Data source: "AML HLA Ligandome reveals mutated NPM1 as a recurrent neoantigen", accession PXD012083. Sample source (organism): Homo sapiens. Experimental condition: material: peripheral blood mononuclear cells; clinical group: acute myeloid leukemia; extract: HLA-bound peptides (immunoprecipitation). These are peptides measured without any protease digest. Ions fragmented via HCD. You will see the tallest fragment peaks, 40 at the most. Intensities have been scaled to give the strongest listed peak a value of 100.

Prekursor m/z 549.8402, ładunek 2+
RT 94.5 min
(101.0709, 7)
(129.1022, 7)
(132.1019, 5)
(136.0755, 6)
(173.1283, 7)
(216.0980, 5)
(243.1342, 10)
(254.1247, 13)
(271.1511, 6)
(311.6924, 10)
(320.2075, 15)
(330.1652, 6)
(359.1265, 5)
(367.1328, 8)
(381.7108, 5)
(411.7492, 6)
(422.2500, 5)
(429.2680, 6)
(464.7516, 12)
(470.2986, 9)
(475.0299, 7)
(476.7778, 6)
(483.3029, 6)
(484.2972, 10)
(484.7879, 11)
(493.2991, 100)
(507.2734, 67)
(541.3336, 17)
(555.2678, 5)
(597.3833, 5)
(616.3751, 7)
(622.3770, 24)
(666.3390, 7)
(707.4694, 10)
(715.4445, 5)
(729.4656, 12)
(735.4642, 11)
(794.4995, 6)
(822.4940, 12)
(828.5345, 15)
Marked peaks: 132.1019 [y1], 616.3751 [y5], 729.4656 [y6], 828.5345 [y7], 271.1511 [b2], 483.3029 [b4], 320.2075 [b5++], 484.2972 [b8++], 243.1342 [y2-NH3], 330.1652 [y3-NH3], 254.1247 [b2-NH3], 622.3770 [b5-NH3], 311.6924 [b5-NH3++], 735.4642 [b6-NH3], 822.4940 [b7-NH3], 411.7492 [b7-NH3++], 541.3336 [parent-NH3++], 101.0709 [Q immonium]
Proposed sequence: NRVLRISQL
Confidence in the match: almost certain
PTMs: none
Elemental formula: C47H87N17O13
Error: -1.0 ppm